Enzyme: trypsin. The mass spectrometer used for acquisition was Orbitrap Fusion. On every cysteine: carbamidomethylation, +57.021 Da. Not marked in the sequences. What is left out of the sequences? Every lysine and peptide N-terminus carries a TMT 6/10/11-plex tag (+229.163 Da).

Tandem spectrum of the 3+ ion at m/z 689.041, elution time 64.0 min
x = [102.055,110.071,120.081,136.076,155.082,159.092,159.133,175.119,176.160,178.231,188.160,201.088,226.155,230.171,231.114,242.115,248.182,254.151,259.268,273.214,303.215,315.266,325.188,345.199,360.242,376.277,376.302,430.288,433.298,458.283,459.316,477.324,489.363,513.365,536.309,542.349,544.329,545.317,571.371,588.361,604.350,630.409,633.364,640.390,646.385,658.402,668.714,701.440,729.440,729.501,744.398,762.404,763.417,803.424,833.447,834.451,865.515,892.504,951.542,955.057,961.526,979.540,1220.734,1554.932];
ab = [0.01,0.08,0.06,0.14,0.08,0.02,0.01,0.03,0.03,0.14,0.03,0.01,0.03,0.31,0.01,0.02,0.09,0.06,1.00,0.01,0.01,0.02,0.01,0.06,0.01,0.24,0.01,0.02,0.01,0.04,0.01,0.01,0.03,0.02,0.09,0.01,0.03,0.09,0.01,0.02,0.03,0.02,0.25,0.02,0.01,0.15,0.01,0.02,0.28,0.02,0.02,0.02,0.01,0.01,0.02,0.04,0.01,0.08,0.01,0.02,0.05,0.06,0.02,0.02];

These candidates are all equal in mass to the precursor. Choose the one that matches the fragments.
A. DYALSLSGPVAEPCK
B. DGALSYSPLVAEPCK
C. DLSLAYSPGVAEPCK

C, namely DLSLAYSPGVAEPCK.

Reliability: 99%
Assignments: 102.055 = E immonium; 136.076 = Y immonium; 230.171 = cleaved tag; 242.115 = internal SPG; 254.151 = internal PGV; 325.188 = internal PGVA; 345.199 = b1; 376.277 = y1; 430.288 = a2; 458.283 = b2; 536.309 = y2; 545.317 = b3; 630.409 = a4; 633.364 = y3; 640.390 = b4-H2O; 658.402 = b4; 701.440 = a5; 729.440 = b5; 744.398 = y4-H2O; 762.404 = y4; 833.447 = y5; 892.504 = b6; 951.542 = a7; 961.526 = b7-H2O; 979.540 = b7